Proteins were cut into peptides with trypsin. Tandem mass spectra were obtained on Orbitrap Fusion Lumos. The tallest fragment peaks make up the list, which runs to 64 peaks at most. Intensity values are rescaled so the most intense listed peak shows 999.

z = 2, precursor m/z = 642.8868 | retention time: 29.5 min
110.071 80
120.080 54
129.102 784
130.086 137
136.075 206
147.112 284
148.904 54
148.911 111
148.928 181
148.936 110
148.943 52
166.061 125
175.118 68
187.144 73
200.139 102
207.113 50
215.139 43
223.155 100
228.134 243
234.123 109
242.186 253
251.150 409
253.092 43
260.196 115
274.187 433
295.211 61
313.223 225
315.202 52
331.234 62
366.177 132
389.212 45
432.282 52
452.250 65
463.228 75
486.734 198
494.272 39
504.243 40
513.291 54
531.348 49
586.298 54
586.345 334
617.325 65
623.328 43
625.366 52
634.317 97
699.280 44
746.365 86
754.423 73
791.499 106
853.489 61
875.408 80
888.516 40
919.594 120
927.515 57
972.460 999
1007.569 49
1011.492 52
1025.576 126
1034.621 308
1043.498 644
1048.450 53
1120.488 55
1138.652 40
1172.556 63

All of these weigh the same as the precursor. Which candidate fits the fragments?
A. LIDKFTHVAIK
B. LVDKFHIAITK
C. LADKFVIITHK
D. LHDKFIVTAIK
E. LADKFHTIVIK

It's D: LHDKFIVTAIK.

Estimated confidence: 99%
Fragment ions:
ion	m/z
y1-H2O	129.102
b2	251.150
y10++	586.345
y9	1034.621
y1	147.112
y1-NH3	130.086
b3	366.177
b9	1025.576
y8	919.594
y2	260.196
y7	791.499
a2	223.155
imm. H	110.071
b6	754.423
y3	331.234
b7	853.489
b9++	513.291
imm. F	120.080
y4	432.282
y5	531.348
b9-H2O	1007.569
b5-H2O	623.328
b10	1138.652
b4	494.272
Further peaks fit a co-eluting peptide: LKAPEELDDVR, charge 2, m/z 642.84; its peaks: y1 175.118, b2 242.186, y2 274.187, b3 313.223, y3 389.212, y4 504.243, y5 617.325, y6 746.365, y7 875.408, y8 972.460, b9 1011.492, y9 1043.498